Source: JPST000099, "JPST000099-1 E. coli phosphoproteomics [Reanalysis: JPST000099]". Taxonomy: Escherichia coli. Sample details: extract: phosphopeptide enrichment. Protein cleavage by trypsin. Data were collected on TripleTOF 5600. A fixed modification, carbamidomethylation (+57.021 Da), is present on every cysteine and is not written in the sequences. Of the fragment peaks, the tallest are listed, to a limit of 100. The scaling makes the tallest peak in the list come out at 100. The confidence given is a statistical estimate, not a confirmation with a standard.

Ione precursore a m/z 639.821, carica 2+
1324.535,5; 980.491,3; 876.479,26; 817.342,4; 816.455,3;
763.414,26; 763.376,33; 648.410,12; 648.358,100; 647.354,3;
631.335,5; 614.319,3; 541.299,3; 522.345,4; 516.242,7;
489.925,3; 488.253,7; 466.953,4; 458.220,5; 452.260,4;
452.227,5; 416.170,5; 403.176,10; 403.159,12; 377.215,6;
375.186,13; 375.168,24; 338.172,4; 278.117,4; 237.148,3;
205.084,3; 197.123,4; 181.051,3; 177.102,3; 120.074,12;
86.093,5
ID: (-17.03)-QSGFLDPVNYR (90%)
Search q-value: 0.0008
Protein match: Outer membrane protein Slp (slp, P37194)
Species: Escherichia coli
Ions assigned: int(NY) at 278.117, a4 at 375.168, b4 at 403.159, y3 at 452.227, a5 at 488.253, b5 at 516.242, y5 at 648.358, y6 at 763.376